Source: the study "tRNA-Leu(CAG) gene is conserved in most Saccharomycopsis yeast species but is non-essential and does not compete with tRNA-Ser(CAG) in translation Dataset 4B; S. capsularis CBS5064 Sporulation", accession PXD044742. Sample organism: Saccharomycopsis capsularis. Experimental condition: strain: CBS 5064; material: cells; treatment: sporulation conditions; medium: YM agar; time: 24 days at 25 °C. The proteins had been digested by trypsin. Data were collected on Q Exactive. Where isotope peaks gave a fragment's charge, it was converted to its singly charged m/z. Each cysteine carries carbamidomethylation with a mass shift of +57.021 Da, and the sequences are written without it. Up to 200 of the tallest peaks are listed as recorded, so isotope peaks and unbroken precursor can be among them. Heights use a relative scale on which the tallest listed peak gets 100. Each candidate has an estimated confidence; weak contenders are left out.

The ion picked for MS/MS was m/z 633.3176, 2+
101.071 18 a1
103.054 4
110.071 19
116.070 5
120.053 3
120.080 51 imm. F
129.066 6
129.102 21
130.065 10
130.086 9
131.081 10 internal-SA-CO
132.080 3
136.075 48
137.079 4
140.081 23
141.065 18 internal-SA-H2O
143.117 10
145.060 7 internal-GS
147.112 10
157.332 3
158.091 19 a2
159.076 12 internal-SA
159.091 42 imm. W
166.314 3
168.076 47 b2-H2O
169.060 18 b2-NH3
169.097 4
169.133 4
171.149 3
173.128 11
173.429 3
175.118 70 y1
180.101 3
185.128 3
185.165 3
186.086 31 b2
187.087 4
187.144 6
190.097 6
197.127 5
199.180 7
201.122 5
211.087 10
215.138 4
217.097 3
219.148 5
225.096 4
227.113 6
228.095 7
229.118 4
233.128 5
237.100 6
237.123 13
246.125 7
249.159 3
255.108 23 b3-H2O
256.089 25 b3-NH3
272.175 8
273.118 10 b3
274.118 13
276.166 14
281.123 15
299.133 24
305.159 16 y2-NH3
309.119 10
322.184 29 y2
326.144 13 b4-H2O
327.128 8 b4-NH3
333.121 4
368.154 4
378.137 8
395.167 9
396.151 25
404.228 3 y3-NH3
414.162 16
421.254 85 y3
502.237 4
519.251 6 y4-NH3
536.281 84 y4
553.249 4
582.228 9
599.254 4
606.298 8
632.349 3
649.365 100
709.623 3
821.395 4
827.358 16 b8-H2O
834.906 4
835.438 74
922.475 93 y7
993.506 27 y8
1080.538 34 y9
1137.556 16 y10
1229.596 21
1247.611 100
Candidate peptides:
1) QGSATWVDVFR: almost certain
Mods: none | Molecular formula: C57H84N16O17 | Share of listed intensity explained: 50% | Cleavages seen: 8 of 10 | From protein: Major facilitator superfamily (MFS) profile domain-containing protein (DASC09_061700, A0AAV5QVU0) | Protein positions: 264-274 | Observed mass: 1264.621 Da